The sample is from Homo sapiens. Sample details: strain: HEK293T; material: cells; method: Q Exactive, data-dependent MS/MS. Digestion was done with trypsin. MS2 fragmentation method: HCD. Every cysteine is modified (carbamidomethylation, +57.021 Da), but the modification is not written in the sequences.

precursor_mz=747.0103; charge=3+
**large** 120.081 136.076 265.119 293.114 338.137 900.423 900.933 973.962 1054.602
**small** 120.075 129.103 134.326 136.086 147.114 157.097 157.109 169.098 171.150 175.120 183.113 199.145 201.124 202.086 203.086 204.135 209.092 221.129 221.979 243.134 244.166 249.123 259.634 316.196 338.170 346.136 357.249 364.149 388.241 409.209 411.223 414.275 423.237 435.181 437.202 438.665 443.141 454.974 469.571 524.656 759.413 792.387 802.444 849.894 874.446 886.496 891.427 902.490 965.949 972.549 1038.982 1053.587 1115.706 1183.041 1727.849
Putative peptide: YEFTDALLCHDDELEGRR
Chance of being right: 90%
Modifications: only the fixed ones | Elemental formula: C95H143N27O34S | Intensity explained: 59% | Cleavages seen: 8 of 17 | Source protein: Prolyl 3-hydroxylase OGFOD1 (OGFOD1, Q8N543) | Precursor neutral mass: 2238.009 Da | Order taken from the database: Y1-E2, A6-D11, E13-E15, G16-R17
Fragment ions:
136.08 Imm-Y
265.12 a2
293.11 b2
973.96 y16^2
120.08 Imm-F
900.42 y15^2
792.39 y13^2
175.12 y1
849.89 y14^2
759.41 y6
874.45 y7
221.13 internal FT-CO
249.12 internal FT
388.24 y3
364.15 internal FTD
891.43 y15-H2O^2
243.13 internal EL
157.11 y1-H2O